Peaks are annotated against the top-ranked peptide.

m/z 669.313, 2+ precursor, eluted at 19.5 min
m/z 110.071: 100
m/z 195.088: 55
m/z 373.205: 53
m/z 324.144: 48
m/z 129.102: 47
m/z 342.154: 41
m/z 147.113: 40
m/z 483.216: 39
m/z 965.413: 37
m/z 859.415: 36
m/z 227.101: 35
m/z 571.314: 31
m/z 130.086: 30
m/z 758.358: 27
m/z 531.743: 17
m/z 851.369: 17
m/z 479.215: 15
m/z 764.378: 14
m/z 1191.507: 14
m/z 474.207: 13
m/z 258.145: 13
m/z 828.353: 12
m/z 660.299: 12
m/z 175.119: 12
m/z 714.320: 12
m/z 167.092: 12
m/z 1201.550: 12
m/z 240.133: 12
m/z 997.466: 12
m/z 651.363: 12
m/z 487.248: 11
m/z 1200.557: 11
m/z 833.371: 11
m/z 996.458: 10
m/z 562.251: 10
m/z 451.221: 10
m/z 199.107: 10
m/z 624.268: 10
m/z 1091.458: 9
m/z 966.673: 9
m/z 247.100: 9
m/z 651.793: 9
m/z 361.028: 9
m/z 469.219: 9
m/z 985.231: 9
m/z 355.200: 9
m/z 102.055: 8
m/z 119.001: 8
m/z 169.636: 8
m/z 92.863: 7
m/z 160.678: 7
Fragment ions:
* 147.113 = y1+
* 373.205 = y3+
* 487.248 = y4+
* 758.358 = y7+
* 859.415 = y8+
* 996.458 = y9+
* 1200.557 = y11+
* 195.088 = b2+
* 342.154 = b3+
* 479.215 = b4+
* 851.369 = b8+
* 965.413 = b9+
* 483.216 = b9++
* 531.743 = b10++
* 1191.507 = b11+
* 129.102 = y1-H2O+
* 130.086 = y1-NH3+
* 258.145 = y2-H2O+
* 355.200 = y3-H2O+
* 324.144 = b3-H2O+
* 562.251 = b5-H2O+
* 833.371 = b8-H2O+
* 474.207 = b9-H2O++
* 167.092 = a2+
* 451.221 = a4+
* 660.299 = prec-H2O++
* 199.107 = int. PE-CO
* 227.101 = int. PE
* 102.055 = imm E
* 110.071 = imm H
* 997.466 = y9+ isotope
* 1201.550 = y11+ isotope
Best hit: HGFHTGVDNPEK (99%)
Modifications: none
Elemental formula: C58H84N18O19
Share of listed intensity explained: 80%
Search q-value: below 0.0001
Residues the ladder does not order: G6-D8

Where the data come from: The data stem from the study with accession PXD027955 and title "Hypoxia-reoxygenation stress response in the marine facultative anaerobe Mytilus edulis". Source species: Mytilus edulis. Recorded for this sample: material: digestive gland mitochondria; extract: phosphoprotein enrichment; treatment: hypoxia-reoxygenation (10 min anoxia, 15 min reoxygenation). Digestion protease: trypsin. The instrument was Q Exactive.